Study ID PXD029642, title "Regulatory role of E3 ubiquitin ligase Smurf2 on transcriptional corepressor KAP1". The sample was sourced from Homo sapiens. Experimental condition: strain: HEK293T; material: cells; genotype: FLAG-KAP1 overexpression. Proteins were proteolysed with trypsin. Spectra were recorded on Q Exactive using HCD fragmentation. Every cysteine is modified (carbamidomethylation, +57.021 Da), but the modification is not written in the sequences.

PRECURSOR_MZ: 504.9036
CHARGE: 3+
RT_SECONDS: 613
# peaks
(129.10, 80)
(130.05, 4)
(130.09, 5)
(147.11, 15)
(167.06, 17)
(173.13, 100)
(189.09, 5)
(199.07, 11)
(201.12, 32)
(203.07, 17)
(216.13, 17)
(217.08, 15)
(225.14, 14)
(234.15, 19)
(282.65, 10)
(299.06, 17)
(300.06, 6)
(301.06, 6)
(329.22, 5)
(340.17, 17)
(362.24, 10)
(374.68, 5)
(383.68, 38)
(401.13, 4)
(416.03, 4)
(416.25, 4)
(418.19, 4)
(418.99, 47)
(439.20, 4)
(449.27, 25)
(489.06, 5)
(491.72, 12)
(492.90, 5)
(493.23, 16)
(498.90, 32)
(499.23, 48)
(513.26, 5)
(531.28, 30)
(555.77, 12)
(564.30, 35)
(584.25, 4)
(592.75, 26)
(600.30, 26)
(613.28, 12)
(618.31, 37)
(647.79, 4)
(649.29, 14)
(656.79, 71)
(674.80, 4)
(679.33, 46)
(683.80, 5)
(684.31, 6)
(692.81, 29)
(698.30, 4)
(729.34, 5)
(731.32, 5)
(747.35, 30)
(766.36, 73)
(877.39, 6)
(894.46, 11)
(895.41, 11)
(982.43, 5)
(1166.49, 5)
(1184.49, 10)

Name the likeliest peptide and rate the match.
1. KSLSDSESDDSKSK - 99%

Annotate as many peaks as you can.
173.13,internal-SL-CO
129.10,y1-H2O
766.36,y7
499.23,precursor-NH3^3+
679.33,y6
383.68,y7^2+
618.31,b6
564.30,y5
498.90,precursor-H2O^3+
201.12,internal-SL
531.28,b5
747.35,b7
692.81,y13^2+
600.30,b6-H2O
592.75,y11^2+
449.27,y4
234.15,y2
216.13,b2
340.17,y6^2+
203.07,internal-SD
147.11,y1
217.08,internal-SE
225.14,y4^2+
649.29,y12^2+
491.72,y9^2+
895.41,y8
199.07,internal-SE-H2O
362.24,y3
282.65,y5^2+
1184.49,y11
877.39,y8-H2O
684.31,b13^2+ 13C
130.09,y1-NH3
683.80,b13^2+
329.22,b3
513.26,b5-H2O
982.43,y9
189.09,internal-SE-CO
1166.49,y11-H2O
374.68,y7-H2O^2+
729.34,b7-H2O
674.80,b13-H2O^2+
416.25,b4
439.20,y8-H2O^2+
418.19,internal-DSKS

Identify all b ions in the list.
b2, b3, b4, b5, b6, b7 and b13.

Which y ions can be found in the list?
y1, y2, y3, y4, y5, y6, y7, y8, y9, y11, y12 and y13.

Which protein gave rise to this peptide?
Chromobox protein homolog 3 (CBX3, Q13185), residues 92 to 105.